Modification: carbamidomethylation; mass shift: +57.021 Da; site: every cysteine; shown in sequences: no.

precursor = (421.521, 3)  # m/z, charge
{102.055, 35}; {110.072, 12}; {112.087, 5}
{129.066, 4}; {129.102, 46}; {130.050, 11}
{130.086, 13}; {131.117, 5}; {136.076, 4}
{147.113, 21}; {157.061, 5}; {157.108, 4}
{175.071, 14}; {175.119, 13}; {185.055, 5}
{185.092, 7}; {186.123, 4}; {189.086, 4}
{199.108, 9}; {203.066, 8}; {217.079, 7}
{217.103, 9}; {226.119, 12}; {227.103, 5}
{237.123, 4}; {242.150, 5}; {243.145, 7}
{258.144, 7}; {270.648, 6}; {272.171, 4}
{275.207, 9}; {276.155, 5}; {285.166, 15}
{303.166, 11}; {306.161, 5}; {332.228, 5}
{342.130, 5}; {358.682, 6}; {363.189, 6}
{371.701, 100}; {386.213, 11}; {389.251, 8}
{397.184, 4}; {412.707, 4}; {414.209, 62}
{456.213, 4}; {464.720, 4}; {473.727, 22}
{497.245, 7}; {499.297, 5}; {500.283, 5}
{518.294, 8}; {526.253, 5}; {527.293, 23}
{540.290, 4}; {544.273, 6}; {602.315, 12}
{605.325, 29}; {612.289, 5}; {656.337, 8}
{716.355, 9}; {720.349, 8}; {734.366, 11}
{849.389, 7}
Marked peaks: 102.06 is immonium E, 129.10 is y1-H2O, 130.09 is y1-NH3, 147.11 is y1, 175.07 is a2, 185.06 is b2-H2O, 203.07 is b2, 275.21 is y2, 303.17 is y6++, 332.23 is y3, 342.13 is PED internal, 464.72 is y9-H2O++, 473.73 is y9++, 500.28 is y5-H2O, 518.29 is y5, 605.33 is y6, 720.35 is y7, 849.39 is y8
Sequence: DSNPEDSGEGKK, probability 98%
Calculated monoisotopic mass: 1261.5422 Da; Bonds covered: 9 of 11; Protein match: Ankyrin repeat and MYND domain-containing protein 2 (ANKMY2, Q8IV38); Residues: 406-417; Taxon: Homo sapiens; Stretches of unproven order: D1-S2, G8-E9

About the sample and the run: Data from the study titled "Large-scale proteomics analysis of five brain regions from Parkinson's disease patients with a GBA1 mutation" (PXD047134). Sample from Homo sapiens. Protease used: trypsin. Run on Q Exactive HF, fragmented with HCD.